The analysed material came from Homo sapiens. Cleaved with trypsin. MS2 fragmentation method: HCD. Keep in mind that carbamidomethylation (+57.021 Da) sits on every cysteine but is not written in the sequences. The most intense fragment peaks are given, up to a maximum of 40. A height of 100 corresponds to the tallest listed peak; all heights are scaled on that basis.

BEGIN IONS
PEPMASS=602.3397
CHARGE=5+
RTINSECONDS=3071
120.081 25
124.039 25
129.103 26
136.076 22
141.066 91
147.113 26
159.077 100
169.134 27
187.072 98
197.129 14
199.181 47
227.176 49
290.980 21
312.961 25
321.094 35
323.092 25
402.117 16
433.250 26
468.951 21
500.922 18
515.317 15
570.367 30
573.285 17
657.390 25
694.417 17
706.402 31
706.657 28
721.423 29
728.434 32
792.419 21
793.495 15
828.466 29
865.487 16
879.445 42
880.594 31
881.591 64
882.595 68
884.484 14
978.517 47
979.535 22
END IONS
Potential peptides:
* GEPVLRDIVQFVPFRNFKHASPAALAK	0.60
* something unlisted	0.40
Interpreted peaks:
m/z 159.08: a2+
m/z 187.07: b2+
m/z 728.43: y8+
m/z 570.37: y6+
m/z 129.10: y1-H2O+
m/z 147.11: y1+
m/z 433.25: y9++
m/z 657.39: y7+
m/z 120.08: imm. F
m/z 865.49: y9+